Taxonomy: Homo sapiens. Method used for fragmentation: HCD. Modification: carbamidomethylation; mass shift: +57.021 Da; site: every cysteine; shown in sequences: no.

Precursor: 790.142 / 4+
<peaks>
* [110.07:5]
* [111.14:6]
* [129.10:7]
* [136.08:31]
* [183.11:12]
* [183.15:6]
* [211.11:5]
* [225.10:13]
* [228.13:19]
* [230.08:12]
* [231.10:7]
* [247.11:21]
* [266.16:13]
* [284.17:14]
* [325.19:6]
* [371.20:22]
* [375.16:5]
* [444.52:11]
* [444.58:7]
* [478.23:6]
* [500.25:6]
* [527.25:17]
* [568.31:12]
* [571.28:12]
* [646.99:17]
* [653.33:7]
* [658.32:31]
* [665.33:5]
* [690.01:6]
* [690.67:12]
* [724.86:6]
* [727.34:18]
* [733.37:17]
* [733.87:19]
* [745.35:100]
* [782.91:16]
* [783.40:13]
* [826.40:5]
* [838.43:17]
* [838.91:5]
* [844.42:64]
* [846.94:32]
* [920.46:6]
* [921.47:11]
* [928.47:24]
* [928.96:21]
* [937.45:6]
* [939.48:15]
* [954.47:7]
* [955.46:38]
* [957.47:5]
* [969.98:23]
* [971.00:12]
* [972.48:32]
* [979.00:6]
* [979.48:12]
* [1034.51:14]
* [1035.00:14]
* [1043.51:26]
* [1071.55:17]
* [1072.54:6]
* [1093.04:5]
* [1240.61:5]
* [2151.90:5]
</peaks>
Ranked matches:
1) KPINDNKEPLNSDVQYTEVQVSSAESHK isolated at M+1, probability 0.90
Modifications: none
Elemental formula: C134H214N38O50
Intensity explained: 77%
Bonds covered: 16 of 27
From protein: Platelet endothelial cell adhesion molecule (PECAM1, P16284)
Fragment assignments: 284.17 (y2), 371.20 (y3), 500.25 (y4), 571.28 (y5), 658.32 (y6), 745.35 (y7), 844.42 (y8), 972.48 (y9), 1071.55 (y10), 568.31 (b5), 939.48 (b8), 733.37 (b13++), 782.91 (b14++), 846.94 (b15++), 928.47 (b16++), 979.00 (b17++), 1043.51 (b18++), 1093.04 (b19++), 129.10 (y1-H2O), 266.16 (y2-H2O), 727.34 (y7-H2O), 826.40 (y8-H2O), 954.47 (y9-H2O), 955.46 (y9-NH3), 478.23 (y9-NH3++), 665.33 (b6-NH3), 921.47 (b8-H2O), 724.86 (b13-NH3++), 838.43 (b15-NH3++), 969.98 (b17-H2O++), 1034.51 (b18-H2O++), 1035.00 (b18-NH3++), 225.10 (int. SH), 228.13 (int. IN), 231.10 (int. TE), 325.19 (int. PIN), 527.25 (int. PLNSD), 110.07 (imm H), 136.08 (imm Y), 733.87 (b13++ isotope)